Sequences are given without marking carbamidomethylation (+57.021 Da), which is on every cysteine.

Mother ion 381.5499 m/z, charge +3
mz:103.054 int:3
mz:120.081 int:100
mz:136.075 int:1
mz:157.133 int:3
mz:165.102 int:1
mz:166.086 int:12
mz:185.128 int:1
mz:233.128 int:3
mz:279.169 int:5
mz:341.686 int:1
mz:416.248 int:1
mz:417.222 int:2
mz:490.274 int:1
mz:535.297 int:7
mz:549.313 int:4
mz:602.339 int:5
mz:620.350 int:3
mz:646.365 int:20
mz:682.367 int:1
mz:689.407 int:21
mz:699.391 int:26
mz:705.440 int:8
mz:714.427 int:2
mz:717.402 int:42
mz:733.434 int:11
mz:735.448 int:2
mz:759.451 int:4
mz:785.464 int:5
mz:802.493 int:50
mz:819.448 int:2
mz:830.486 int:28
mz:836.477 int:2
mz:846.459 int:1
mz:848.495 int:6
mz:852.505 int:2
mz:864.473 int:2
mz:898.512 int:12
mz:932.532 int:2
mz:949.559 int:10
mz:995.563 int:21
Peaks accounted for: 166.086 y1 +F; 279.169 y2 +L; 735.448 y6; 898.512 y7 +Y; 995.563 y8 +P; 864.473 b7; 846.459 b7-18; 836.477 a7; 417.222 internal PYR; 549.313 internal YRTK; 646.365 internal PYRTK; 717.402 internal PYRTKA; 120.081 F immonium; 136.075 Y immonium
Suggested sequence: FPYRTKALF 99%
Chemical formula: C57H83N13O12
Theoretical neutral mass: 1141.6284 Da
Precursor error: -0.5 ppm
Share of listed intensity explained: 52%
Cleavages seen: 5 of 8
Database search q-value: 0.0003
Measured neutral mass: 1141.628 Da

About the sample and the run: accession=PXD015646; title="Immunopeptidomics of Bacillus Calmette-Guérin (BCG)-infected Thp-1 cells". Recorded for this sample: organism: Homo sapiens infected with Mycobacterium bovis BCG; strain: THP-1; material: macrophage-like cells (PMA-differentiated); treatment: infection with BCG-GFP; extract: HLA class I-bound peptides (W6/32 immunoprecipitation); fraction: pooled odd HPLC fractions. Peptides analyzed as is, no protease digest. Mass spectrometer: Orbitrap Fusion Lumos.